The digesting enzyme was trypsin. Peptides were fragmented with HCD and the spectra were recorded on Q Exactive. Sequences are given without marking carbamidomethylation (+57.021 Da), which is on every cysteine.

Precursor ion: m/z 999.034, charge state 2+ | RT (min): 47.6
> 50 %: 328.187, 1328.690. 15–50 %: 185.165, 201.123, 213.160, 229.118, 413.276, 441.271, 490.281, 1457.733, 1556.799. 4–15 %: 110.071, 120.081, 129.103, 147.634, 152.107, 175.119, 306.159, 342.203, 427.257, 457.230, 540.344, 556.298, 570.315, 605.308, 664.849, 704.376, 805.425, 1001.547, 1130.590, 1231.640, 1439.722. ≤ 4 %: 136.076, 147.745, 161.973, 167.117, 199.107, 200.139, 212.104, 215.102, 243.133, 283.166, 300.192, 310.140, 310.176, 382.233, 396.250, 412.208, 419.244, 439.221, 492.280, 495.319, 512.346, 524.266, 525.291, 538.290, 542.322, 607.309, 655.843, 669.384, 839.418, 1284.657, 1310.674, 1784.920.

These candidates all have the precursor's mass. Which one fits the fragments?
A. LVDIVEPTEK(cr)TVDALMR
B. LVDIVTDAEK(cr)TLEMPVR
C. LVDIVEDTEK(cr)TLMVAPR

A, sequence LVDIVEPTEK(cr)TVDALMR. Ion matches (b and y): 20 for A, 8 for B and 12 for C.

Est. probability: 0.99
Interpreted peaks: b3 at 328.19; y11 at 1328.69; y12 at 1457.73; b2 at 213.16; y4 at 490.28; b4 at 441.27; a4 at 413.28; DI internal at 229.12; a2 at 185.17; y13 at 1556.80; TV internal at 201.12; DIVE internal at 457.23; VDIV internal at 427.26; IVE internal at 342.20; y7 at 805.43; y8 at 1001.55; y11^2 at 664.85; y5 at 605.31; y1 at 175.12; y12-18 at 1439.72; b5 at 540.34; y6 at 704.38; y10 at 1231.64; y9 at 1130.59; y2 at 306.16; y11-18 at 1310.67; a5 at 512.35; y3 at 419.24; b6 at 669.38; VD internal at 215.10; b3-18 at 310.18; y15 at 1784.92; a3 at 300.19; y11-18^2 at 655.84; PT internal at 199.11